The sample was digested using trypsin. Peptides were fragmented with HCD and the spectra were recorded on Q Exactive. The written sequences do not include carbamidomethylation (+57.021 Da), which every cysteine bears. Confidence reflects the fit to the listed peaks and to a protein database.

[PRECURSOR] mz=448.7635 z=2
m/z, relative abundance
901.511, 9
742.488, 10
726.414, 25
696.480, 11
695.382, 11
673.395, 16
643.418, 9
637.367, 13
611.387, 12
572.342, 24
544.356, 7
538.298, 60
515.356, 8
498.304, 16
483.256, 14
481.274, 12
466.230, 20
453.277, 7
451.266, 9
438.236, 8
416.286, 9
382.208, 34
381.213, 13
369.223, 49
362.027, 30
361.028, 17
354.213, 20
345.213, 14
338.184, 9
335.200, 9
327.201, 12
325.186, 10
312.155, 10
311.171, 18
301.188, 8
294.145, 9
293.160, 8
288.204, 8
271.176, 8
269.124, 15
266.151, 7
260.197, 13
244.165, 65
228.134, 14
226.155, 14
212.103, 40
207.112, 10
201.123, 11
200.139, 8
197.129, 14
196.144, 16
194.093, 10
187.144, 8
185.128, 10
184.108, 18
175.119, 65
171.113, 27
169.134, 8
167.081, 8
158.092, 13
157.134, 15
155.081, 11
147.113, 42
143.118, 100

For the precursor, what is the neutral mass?
With 1.00728 as the proton mass, (m/z − 1.00728) × 2 = 895.512 Da.

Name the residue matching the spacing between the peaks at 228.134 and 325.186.
A difference of 97.052 is observed; it matches proline (P), residue mass 97.053.

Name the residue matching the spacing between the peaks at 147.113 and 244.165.
Observed difference: 97.052. Matching residue: proline (P). Residue mass: 97.053.

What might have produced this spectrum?
* GLGPNLTPK (prob. 99%)

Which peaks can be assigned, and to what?
147.113 y1, 244.165 y2, 345.213 y3, 572.342 y5, 335.200 y6^2, 726.414 y7, 171.113 b2, 228.134 b3, 325.186 b4, 226.155 y2-18, 327.201 y3-18, 143.118 a2, 200.139 a3, 269.124 internal GPN, 382.208 internal LGPN

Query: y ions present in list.
y1, y2, y3, y5, y6 and y7.

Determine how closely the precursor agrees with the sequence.
Referenced to the computed m/z of 448.7636, the error is -0.3 ppm.